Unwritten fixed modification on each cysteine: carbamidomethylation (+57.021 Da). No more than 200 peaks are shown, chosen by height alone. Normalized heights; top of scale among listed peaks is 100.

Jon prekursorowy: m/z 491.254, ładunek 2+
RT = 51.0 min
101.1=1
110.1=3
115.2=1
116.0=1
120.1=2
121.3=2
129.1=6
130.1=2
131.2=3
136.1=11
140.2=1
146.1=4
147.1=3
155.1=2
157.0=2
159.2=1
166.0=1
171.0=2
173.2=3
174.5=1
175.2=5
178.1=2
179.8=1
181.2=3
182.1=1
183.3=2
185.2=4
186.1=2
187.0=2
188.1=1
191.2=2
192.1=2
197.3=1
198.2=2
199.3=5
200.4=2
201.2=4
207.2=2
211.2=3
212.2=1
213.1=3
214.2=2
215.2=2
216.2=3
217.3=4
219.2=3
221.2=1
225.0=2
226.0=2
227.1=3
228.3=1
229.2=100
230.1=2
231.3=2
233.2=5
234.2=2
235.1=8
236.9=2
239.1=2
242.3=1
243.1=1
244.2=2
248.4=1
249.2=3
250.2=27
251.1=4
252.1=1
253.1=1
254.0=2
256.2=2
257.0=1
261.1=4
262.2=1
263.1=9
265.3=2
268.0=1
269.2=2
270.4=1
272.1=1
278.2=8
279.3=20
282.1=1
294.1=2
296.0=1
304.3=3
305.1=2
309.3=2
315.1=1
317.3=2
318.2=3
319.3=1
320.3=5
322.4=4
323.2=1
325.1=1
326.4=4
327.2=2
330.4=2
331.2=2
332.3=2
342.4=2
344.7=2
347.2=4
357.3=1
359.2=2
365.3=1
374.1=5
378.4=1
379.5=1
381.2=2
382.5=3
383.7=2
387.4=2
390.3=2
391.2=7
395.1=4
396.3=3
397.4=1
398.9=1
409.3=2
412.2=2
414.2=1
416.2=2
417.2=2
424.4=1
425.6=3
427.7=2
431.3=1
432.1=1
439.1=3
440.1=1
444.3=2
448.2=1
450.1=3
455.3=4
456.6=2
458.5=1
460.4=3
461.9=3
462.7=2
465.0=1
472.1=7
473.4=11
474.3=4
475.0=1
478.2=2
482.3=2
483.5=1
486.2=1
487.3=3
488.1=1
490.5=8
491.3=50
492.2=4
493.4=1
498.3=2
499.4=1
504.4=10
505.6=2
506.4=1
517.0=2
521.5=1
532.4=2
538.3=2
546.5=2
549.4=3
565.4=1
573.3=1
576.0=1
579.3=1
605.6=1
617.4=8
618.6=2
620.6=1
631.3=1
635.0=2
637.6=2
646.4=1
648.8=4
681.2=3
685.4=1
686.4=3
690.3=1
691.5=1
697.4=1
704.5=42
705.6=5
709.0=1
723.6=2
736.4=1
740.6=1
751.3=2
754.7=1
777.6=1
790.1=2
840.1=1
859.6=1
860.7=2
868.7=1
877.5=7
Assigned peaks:
175.2: y(1)
304.3: y(2)
391.2: y(3)
504.4: y(4)
617.4: y(5)
704.5: y(6)
278.2: b(2)
487.3: y(4)-NH3
686.4: y(6)-H2O
261.1: b(2)-NH3
347.2: b(3)-H2O
250.2: a(2)
136.1: Imm-Y
488.1: y(4)-NH3 isotope
505.6: y(4) isotope
618.6: y(5) isotope
705.6: y(6) isotope
Candidates:
1. NYSLLSER (very strong)
Elemental formula: C42H68N12O15
Explained intensity: 21%
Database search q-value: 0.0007
Organism: Deinococcus radiodurans

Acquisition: The protease used was trypsin. The technique used to fragment the peptides was HCD. The fragment scans are low resolution (about ±0.5 m/z).